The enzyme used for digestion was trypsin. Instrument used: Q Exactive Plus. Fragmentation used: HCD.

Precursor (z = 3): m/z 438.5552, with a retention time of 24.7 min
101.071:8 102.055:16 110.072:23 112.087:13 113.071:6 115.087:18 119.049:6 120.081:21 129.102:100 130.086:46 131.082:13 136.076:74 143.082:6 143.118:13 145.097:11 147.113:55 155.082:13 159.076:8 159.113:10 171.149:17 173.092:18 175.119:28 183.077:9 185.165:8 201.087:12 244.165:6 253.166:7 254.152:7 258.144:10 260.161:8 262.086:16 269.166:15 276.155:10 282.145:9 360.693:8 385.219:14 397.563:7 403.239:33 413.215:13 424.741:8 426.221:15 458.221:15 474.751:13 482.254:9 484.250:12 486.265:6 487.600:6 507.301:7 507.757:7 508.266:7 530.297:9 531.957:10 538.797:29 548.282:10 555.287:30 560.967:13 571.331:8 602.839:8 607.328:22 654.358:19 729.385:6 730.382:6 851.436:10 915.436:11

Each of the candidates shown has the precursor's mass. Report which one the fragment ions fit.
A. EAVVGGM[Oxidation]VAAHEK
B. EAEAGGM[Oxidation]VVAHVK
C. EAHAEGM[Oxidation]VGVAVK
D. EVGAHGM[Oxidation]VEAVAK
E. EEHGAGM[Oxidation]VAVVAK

A: EAVVGGM[Oxidation]VAAHEK. Number of matched b and y ions: 10 for A, 2 for B, 3 for C, 2 for D and 3 for E.

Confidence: 99%
Ion assignments:
147.113 → y1+
276.155 → y2+
413.215 → y3+
484.250 → y4+
555.287 → y5+
654.358 → y6+
915.436 → y9+
458.221 → y9++
507.757 → y10++
201.087 → b2+
129.102 → y1-H2O+
130.086 → y1-NH3+
258.144 → y2-H2O+
851.436 → y9-CH4SO+
426.221 → y9-CH4SO++
548.282 → y11-H2O++
183.077 → b2-H2O+
282.145 → b3-H2O+
102.055 → a1+
173.092 → a2+
262.086 → int. GGM[Oxidation]
110.072 → imm(H)